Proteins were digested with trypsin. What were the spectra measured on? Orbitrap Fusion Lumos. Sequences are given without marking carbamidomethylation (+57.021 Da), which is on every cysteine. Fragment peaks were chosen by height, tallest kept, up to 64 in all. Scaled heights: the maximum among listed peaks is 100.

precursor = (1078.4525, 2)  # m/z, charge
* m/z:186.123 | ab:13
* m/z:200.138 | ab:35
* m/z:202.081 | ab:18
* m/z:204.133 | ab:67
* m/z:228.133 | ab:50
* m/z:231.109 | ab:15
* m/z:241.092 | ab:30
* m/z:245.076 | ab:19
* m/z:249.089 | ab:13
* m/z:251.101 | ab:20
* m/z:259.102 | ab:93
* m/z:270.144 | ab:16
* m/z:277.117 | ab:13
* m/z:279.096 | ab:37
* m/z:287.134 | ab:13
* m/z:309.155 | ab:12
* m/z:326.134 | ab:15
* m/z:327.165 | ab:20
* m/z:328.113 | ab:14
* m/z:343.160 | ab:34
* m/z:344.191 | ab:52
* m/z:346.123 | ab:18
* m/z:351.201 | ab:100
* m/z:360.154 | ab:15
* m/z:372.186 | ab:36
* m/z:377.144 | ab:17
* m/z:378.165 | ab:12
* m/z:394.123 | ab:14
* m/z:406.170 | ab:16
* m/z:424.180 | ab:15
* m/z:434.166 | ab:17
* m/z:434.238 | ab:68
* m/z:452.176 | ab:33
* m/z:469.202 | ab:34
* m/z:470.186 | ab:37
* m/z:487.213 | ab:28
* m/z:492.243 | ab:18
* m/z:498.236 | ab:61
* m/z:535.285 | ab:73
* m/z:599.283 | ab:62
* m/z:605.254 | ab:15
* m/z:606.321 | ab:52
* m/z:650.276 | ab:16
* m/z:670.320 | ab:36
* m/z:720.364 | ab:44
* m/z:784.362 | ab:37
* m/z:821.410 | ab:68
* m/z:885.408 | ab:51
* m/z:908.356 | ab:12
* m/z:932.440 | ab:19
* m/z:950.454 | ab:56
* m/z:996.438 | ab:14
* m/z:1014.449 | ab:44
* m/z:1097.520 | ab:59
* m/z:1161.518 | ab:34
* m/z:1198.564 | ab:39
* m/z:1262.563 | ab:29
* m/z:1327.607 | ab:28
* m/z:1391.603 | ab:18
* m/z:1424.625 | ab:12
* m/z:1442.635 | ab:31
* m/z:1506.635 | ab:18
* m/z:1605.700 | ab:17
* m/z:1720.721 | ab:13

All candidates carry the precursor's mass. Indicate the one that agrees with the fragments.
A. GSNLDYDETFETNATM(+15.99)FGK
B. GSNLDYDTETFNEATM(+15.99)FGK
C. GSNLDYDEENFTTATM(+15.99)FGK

A
Matching b and y ions: 16 for A, 12 for B and 12 for C.

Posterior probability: 99%
Peak labels:
mz,ion
186.123,y2-H2O
200.138,NL-CO internal
202.081,SN internal
204.133,y2
228.133,NL internal
231.109,a3
241.092,b3-H2O
245.076,DE internal
249.089,TM(+15.99) internal
251.101,DY-CO internal
259.102,b3
277.117,FE internal
279.096,DY internal
287.134,TNA internal
328.113,DET-H2O internal
343.160,NLD internal
344.191,a4
346.123,DET internal
351.201,y3
360.154,ETF-H2O internal
372.186,b4
378.165,ETF internal
394.123,DYD internal
434.166,NATM(+15.99) internal
434.238,y4-CH4SO
469.202,b5-H2O
470.186,b5-NH3
487.213,b5
498.236,y4
535.285,y5-CH4SO
599.283,y5
606.321,y6-CH4SO
650.276,b6
670.320,y6
720.364,y7-CH4SO
784.362,y7
821.410,y8-CH4SO
885.408,y8
950.454,y9-CH4SO
996.438,y9-H2O
1014.449,y9
1097.520,y10-CH4SO
1161.518,y10
1198.564,y11-CH4SO
1262.563,y11
1327.607,y12-CH4SO
1391.603,y12
1442.635,y13-CH4SO
1506.635,y13
1605.700,y14-CH4SO
1720.721,y15-CH4SO